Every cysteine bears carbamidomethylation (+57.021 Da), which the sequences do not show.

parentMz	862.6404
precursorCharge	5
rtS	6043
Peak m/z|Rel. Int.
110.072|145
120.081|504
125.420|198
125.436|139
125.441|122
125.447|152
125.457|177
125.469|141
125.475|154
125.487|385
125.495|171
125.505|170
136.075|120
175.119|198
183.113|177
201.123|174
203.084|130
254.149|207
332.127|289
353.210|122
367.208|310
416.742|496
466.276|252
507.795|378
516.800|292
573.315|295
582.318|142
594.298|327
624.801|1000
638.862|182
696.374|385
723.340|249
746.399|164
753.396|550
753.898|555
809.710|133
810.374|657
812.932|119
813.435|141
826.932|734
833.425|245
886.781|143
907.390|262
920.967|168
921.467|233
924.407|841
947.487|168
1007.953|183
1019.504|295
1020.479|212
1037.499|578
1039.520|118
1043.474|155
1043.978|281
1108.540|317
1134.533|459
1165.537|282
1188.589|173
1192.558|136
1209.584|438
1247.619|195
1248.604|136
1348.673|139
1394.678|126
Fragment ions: 175.119 y1 +R; 594.298 y5; 723.340 y6 +E; 810.374 y7 +S; 924.407 y8 +N; 1037.499 y9 +L; 1108.540 y10 +A; 1209.584 y11 +T; 367.208 b7^2+; 416.742 b8^2+ +V; 466.276 b9^2+ +V; 516.800 b10^2+ +T; 582.318 b11^2+ +M; 638.862 b12^2+ +L; 696.374 b13^2+ +D; 753.396 b14^2+ +N; 826.932 b15^2+ +F; 886.781 b24^3+; 907.390 y8-NH3; 1020.479 y9-NH3; 1192.558 y11-NH3; 507.795 b10-H2O^2+; 573.315 b11-H2O^2+; 183.113 internal VT-H2O; 201.123 internal VT; 110.072 Imm-H; 120.081 Imm-F; 753.898 b14^2+ M+1
Proposed peptides: {"RAALPSHVVTMLDNFPTNLHPMSQLSAAVTALNSESNFAR selected as M+1": "90%"}
Share of listed intensity explained: 57%
Bond coverage: 18 of 39
Protein match: Citrate synthase, mitochondrial (CS, O75390)
Position in protein: 144-183
Taxon: Homo sapiens

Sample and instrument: The sample under study is from Homo sapiens. Conditions of this sample: material: Burkitt lymphoma cells; extract: whole proteome; method: Q Exactive LC-MS/MS. Protease for the digest: trypsin. Fragmentation by HCD.